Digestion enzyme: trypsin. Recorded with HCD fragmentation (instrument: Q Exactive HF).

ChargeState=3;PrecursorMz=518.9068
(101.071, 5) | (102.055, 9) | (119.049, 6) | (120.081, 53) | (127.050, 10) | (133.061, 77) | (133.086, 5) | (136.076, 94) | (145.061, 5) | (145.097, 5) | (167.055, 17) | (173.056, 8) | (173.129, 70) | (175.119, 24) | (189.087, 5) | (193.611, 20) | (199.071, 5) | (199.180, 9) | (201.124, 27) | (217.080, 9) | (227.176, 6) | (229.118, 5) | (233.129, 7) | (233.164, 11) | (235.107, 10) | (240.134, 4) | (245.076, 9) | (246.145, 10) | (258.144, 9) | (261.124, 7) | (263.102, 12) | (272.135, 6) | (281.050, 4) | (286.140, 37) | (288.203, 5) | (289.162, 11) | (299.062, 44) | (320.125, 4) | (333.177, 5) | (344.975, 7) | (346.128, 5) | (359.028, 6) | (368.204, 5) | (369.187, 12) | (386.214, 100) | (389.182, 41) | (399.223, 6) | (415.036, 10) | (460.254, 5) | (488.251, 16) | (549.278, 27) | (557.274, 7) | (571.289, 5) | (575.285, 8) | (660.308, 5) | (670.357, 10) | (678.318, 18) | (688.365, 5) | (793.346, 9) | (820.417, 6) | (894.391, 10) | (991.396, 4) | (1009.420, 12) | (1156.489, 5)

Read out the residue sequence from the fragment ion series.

Charge 3+ and m/z 518.9068 put the neutral mass of the precursor at 1553.699 Da.

y-ion series, C-terminus onward, starting at 19.018 (water plus a proton):
y1 175.119: +156.101 = R
y2 289.162: +114.043 = N
y3 386.214: +97.052 = P
y4 549.278: +163.064 = Y
y5 678.318: +129.040 = E
y6 793.346: +115.028 = D
y7 894.391: +101.045 = T
y8 1009.420: +115.029 = D
y9 1156.489: +147.069 = F
Spacing between the final y ion and MH+: 398.22 = a stretch that the mass alone does not identify

Start at 1.007 (a proton) and follow the b series from the N-terminus:
b2 173.056: +172.049 = a gap consistent with D + G
b3 286.140: +113.084 = L/I
b4 399.223: +113.083 = L/I

Putting the steps together: <gap 172.049>LLFDTDEYPNR. This is not a full sequence. Any L could be I.

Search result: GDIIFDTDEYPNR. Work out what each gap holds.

The gap of 172.049 is GD, calculated 172.048.
Its calculated mass is 1553.700 Da, and the precursor gives 1553.699.

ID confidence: very high
Peaks accounted for:
| m/z | ion |
|---|---|
| 175.119 | y1 |
| 289.162 | y2 |
| 386.214 | y3 |
| 193.611 | y3^2 |
| 549.278 | y4 |
| 678.318 | y5 |
| 793.346 | y6 |
| 894.391 | y7 |
| 1009.420 | y8 |
| 1156.489 | y9 |
| 173.056 | b2 |
| 286.140 | b3 |
| 399.223 | b4 |
| 272.135 | y2-NH3 |
| 368.204 | y3-H2O |
| 369.187 | y3-NH3 |
| 660.308 | y5-H2O |
| 145.061 | a2 |
| 258.144 | a3 |
| 189.087 | internal DT-CO |
| 199.071 | internal DT-H2O |
| 199.180 | internal II-CO |
| 201.124 | internal DI-CO |
| 217.080 | internal DT |
| 227.176 | internal II |
| 229.118 | internal DI |
| 233.129 | internal YP-CO |
| 235.107 | internal FD-CO |
| 245.076 | internal DE |
| 261.124 | internal YP |
| 263.102 | internal FD |
| 102.055 | E immonium |
| 120.081 | F immonium |
| 136.076 | Y immonium |